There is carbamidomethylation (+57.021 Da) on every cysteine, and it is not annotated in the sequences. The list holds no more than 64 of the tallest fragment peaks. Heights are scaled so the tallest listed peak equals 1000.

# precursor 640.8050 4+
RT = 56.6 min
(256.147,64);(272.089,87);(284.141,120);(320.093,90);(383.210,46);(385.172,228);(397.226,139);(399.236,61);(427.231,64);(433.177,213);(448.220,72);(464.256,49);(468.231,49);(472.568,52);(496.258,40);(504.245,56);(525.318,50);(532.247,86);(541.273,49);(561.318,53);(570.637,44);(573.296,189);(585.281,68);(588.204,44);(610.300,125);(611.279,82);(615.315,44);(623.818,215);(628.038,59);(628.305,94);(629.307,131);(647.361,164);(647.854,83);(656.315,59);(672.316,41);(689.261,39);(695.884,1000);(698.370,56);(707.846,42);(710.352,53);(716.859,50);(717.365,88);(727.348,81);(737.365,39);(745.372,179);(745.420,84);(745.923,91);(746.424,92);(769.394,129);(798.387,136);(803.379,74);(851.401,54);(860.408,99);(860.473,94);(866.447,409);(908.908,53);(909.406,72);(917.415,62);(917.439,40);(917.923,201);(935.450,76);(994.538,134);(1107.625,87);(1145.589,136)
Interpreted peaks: {"448.220": "y3", "585.281": "y4", "656.315": "y5", "727.348": "y6", "798.387": "y7", "935.450": "y8", "468.231": "y8^2", "1145.589": "y10", "573.296": "y10^2", "623.818": "y11^2", "716.859": "y12^2", "745.372": "y13^2", "917.415": "y16^2", "427.231": "b5", "541.273": "b6", "628.305": "b7", "917.439": "b18^2", "284.141": "y4-18^2", "615.315": "y11-17^2", "707.846": "y12-18^2", "851.401": "y15-17^2", "610.300": "b7-18", "611.279": "b7-17", "710.352": "b8-17", "908.908": "b18-17^2", "399.236": "a5", "561.318": "internal PLHAAA", "909.406": "b18-17^2 13C"}
Proposed sequence: AGANINSVDNDGWTPLHAAAHWDK (65%) or AGANLNSVDNDGWTPLHAAAHWDK (35%)
These differ only by I and L, which have the same mass.

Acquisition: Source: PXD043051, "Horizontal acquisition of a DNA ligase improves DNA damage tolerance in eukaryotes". Material from Adineta vaga was analysed. Experimental condition: material: whole animal soluble protein extract. Protein cleavage by trypsin. The data come from timsTOF Pro.